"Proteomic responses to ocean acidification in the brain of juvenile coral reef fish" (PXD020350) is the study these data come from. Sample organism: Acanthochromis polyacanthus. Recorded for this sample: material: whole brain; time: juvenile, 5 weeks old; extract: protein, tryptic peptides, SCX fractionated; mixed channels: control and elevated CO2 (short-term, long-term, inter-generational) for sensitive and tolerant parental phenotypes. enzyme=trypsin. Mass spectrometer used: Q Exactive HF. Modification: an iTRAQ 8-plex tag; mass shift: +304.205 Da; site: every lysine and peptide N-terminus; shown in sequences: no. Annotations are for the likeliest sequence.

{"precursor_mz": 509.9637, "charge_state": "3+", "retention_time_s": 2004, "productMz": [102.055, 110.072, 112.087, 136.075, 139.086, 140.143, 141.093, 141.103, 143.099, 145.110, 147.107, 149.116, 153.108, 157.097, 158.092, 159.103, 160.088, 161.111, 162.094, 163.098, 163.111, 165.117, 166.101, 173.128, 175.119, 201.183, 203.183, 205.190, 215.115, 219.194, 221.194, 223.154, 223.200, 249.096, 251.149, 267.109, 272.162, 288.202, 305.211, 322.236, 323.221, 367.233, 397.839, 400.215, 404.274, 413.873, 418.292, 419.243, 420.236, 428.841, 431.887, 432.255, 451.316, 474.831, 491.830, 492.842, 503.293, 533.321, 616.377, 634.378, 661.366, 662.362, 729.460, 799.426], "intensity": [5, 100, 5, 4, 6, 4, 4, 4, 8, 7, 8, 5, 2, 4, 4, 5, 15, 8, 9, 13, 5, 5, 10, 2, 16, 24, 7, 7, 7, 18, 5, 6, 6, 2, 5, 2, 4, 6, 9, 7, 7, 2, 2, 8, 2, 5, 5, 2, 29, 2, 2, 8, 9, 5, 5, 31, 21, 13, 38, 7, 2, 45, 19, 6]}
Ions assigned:
imm E 102.055
imm H 110.072
imm R-17 112.087
y1-17 158.092
y1 175.119
y2-17 215.115
int(HL-28) 223.154
int(EH-18) 249.096
int(HL) 251.149
int(EH) 267.109
int(LAS) 272.162
intact tag 305.211
b4^2 400.215
b1 420.236
y4 432.255
y5 503.293
b2 533.321
y6 616.377
b3 662.362
y7 729.460
b4 799.426
Best hit: DLEHLLASIGR (prob. 0.99)
Mods: only the fixed ones; Share of listed intensity explained: 55%; Bonds covered: 8 of 10; Protein: COMM domain-containing protein 3 (A0A3Q1FQN4); Precursor neutral mass: 1526.869 Da